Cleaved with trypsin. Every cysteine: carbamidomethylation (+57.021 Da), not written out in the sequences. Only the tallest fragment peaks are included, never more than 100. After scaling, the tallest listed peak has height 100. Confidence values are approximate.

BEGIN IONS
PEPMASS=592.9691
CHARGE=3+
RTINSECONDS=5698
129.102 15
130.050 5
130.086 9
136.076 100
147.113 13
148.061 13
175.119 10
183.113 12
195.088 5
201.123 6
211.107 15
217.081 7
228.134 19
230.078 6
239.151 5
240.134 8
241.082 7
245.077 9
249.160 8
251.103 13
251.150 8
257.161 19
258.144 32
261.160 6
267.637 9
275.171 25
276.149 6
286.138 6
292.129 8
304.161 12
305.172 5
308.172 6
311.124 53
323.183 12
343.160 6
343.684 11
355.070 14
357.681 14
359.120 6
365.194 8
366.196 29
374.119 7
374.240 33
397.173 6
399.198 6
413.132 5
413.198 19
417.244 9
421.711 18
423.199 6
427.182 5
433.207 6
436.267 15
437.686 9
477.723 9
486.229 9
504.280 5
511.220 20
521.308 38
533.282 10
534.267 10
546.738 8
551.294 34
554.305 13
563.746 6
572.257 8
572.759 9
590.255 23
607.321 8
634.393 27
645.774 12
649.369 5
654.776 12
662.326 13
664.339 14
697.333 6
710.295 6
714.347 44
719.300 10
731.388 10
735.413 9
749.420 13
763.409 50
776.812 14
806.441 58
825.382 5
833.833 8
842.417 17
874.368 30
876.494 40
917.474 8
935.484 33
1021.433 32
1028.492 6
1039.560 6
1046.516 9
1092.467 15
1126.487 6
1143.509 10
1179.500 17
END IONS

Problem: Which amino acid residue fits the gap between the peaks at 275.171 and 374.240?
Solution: Taking the difference yields 99.069, in agreement with valine (V), residue mass 99.068.

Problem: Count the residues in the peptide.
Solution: 15 residues long.

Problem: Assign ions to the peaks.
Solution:
147.113  y1
275.171  y2
374.240  y3
521.308  y4
261.160  y4^2
634.393  y5
749.420  y6
806.441  y7
935.484  y8
323.183  b3
436.267  b4
551.294  b5
276.149  b5^2
357.681  b6^2
842.417  b7
421.711  b7^2
486.229  b8^2
1143.509  b10
572.257  b10^2
129.102  y1-H2O
130.086  y1-NH3
257.161  y2-H2O
258.144  y2-NH3
504.280  y4-NH3
917.474  y8-H2O
1046.516  y9-NH3
305.172  b3-H2O
533.282  b5-H2O
534.267  b5-NH3
267.637  b5-NH3^2
697.333  b6-NH3
825.382  b7-NH3
413.198  b7-NH3^2
477.723  b8-NH3^2
1126.487  b10-NH3
563.746  b10-NH3^2
195.088  int GH
251.150  int HL
286.138  int GDL
292.129  int YQ
308.172  int GHL
423.199  int GHLD
433.207  int GDLF
136.076  immonium Y
572.759  b10^2 13C

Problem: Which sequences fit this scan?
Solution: KGHLDYQEGDLFVQK
Confidence: very strong, 99%
Next best: none close
Probably co-isolated: LNDEESAFCCHLER (3+), giving y1 175.119, b2 228.134, y2 304.161, b3 343.160, y3 417.244, y4 554.305, y6 874.368, y7 1021.433, y8 1092.467, y9 1179.500